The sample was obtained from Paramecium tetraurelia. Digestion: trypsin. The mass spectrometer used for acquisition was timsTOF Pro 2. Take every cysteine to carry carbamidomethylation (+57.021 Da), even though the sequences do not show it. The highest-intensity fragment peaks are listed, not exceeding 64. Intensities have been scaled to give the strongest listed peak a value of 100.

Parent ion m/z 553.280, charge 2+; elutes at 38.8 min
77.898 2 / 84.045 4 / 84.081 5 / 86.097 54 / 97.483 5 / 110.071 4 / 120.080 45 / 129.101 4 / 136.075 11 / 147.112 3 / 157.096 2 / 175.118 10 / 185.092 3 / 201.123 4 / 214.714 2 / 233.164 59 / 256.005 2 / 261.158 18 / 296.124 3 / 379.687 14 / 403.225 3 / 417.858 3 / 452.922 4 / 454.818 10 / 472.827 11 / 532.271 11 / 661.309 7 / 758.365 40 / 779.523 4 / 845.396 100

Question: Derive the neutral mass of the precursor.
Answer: Multiplying (m/z − 1.00728) by 2 gives a neutral mass of 1104.545 Da.

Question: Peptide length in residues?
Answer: Residues: 9.

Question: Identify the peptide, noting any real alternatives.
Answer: FISPEEVER
Confidence in the match: firm, 99%

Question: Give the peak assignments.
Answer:
- 845.396: y7
- 233.164: a2
- 86.097: imm L/I
- 120.080: imm F
- 758.365: y6
- 261.158: b2
- 379.687: y6++
- 532.271: y4
- 175.118: y1
- 661.309: y5
- 201.123: IS internal
- 84.045: imm E-H2O
- 185.092: SP internal
- 403.225: y3
- 157.096: SP-CO internal

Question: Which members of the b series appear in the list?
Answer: b2.

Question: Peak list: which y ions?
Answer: y1, y3, y4, y5, y6 and y7.